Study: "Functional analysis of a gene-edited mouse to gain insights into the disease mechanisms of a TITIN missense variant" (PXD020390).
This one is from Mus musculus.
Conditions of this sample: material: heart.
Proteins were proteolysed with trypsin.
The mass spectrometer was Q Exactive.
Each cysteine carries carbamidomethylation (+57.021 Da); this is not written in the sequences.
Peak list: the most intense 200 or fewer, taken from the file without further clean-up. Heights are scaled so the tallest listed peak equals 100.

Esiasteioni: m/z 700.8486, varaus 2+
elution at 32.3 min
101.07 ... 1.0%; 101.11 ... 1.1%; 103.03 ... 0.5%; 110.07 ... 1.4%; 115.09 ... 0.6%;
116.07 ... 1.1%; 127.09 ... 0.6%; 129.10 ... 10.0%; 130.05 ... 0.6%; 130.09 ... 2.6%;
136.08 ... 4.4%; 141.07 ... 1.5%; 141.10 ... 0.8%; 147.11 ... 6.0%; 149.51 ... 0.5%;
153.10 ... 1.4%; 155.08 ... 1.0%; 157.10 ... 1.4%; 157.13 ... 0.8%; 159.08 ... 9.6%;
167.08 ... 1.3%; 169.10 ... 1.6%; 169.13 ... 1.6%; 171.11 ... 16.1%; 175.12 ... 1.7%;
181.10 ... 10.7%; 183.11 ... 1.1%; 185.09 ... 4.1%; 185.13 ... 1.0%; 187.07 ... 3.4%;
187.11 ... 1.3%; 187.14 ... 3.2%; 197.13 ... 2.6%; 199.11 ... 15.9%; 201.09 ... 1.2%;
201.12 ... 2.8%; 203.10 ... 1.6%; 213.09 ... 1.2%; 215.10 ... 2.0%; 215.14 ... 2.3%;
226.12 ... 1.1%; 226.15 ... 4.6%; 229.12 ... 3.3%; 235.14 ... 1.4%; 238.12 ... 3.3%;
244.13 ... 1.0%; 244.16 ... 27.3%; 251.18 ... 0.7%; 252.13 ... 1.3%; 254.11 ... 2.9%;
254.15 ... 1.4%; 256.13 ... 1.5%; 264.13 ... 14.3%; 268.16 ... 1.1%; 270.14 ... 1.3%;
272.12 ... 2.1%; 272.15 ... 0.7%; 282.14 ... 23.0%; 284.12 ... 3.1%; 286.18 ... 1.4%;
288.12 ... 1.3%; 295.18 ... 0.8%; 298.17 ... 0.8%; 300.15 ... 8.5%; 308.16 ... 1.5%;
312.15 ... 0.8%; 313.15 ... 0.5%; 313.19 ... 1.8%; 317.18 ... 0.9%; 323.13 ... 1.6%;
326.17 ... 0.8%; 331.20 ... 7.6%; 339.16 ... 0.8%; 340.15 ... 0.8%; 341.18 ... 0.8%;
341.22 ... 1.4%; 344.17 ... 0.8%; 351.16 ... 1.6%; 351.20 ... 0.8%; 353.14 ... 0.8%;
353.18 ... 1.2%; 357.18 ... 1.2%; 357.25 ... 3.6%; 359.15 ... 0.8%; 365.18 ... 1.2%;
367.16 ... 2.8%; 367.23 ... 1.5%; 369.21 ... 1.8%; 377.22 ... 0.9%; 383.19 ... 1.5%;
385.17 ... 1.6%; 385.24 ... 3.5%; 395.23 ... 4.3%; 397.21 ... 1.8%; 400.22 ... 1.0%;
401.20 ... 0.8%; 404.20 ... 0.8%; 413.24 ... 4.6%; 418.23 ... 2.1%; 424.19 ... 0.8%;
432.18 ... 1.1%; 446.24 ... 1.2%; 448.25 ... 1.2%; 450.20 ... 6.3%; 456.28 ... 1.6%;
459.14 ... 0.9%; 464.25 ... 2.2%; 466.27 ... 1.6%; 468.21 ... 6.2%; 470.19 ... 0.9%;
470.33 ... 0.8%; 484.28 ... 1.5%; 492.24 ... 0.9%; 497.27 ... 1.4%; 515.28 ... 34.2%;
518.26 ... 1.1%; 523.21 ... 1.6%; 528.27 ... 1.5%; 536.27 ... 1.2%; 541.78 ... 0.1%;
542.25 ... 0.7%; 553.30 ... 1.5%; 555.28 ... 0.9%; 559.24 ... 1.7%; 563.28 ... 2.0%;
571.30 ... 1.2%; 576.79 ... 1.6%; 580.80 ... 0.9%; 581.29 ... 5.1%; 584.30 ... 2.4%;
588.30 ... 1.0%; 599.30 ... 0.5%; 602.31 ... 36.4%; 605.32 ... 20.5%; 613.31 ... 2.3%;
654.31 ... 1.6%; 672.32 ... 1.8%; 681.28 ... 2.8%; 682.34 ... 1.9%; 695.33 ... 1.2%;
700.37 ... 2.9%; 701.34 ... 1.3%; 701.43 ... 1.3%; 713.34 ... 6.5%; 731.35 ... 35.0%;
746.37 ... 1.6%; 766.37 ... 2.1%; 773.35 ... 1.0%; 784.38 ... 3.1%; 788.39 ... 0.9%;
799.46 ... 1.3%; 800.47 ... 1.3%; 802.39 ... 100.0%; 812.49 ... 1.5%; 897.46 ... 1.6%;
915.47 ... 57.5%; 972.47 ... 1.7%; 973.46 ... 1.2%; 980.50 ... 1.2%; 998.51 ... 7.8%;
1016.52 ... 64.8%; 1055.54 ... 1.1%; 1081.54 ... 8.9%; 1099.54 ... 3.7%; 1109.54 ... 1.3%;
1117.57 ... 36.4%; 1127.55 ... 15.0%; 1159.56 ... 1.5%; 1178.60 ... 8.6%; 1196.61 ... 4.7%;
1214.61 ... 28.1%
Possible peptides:
- DAPTTLAESPSSPK (99%)
Modifications: none
Formula: C59H97N15O24
Error: -0.3 ppm
Matched intensity: 74%
Bond coverage: 12 of 13
Measured neutral mass: 1399.683 Da
Residues the ladder does not order: D1-A2
Assignments: y1 at 147.11, y2 at 244.16, y3 at 331.20, y4 at 418.23, y5 at 515.28, y6 at 602.31, y7 at 731.35, y8 at 802.39, y9 at 915.47, y10 at 1016.52, y11 at 1117.57, y12 at 1214.61, b2 at 187.07, b3 at 284.12, b4 at 385.17, b6 at 599.30, y1-H2O at 129.10, y1-NH3 at 130.09, y2-H2O at 226.15, y3-H2O at 313.19, y4-H2O at 400.22, y4-NH3 at 401.20, y5-H2O at 497.27, y6-H2O at 584.30, y7-H2O at 713.34, y7-H2O++ at 357.18, y8-H2O at 784.38, y9-H2O at 897.46, y10-H2O at 998.51, y12-H2O at 1196.61, b4-H2O at 367.16, b5-H2O at 468.21, b6-H2O at 581.29, a2 at 159.08, a3 at 256.13, internal AP-CO at 141.10, internal SP-CO at 157.10, internal LA-CO at 157.13, internal SP-H2O at 167.08, internal AP at 169.10, internal PT-CO at 171.11, internal PT-H2O at 181.10, internal SP at 185.09, internal LA at 185.13, internal TL-CO at 187.14, internal TL-H2O at 197.13, internal PT at 199.11, internal AE at 201.09, internal TT at 203.10, internal TL at 215.14, internal APT-H2O at 252.13, internal SPS-H2O at 254.11, internal TLA-H2O at 268.16, internal APT at 270.14, internal SPS at 272.12, internal PTT-H2O at 282.14, internal TLA at 286.18, internal AES at 288.12, internal PTT at 300.15, internal SPSS at 359.15, internal PTTL at 413.24, immonium K at 101.11